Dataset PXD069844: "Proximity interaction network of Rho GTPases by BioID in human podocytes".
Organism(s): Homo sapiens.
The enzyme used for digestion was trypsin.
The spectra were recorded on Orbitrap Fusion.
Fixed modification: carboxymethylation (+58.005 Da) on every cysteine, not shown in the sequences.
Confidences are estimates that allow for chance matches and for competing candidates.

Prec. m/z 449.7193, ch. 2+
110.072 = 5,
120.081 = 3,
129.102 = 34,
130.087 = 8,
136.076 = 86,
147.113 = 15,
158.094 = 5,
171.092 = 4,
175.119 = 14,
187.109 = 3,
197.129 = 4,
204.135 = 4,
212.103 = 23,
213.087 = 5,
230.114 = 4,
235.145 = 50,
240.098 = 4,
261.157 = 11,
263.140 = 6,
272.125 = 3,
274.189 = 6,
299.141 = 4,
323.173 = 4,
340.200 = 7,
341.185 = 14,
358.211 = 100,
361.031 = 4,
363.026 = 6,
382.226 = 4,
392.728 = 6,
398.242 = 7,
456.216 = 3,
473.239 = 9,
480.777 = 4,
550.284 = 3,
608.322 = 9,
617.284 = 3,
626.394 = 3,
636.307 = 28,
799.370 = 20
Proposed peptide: VYYDPNK
Assignment confidence: confident, 99%
Chemical formula: C42H59N9O13
Precursor mass error: +0.9 ppm
Explained intensity: 78%
Cleavages seen: 6 of 6
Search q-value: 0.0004
Protein: WD repeat-containing protein 70 (WDR70, Q9NW82)
Position in protein: 497-503
Measured neutral mass: 897.424 Da
Residues the ladder does not order: none
Interpreted peaks: 129.102: y1-H2O | 130.087: y1-NH3 | 136.076: imm Y | 147.113: y1 | 212.103: int(PN) | 213.087: int(DP) | 235.145: a2 | 261.157: y2 | 263.140: b2 | 340.200: y3-H2O | 341.185: y3-NH3 | 358.211: y3 | 456.216: y4-NH3 | 473.239: y4 | 636.307: y5 | 799.370: y6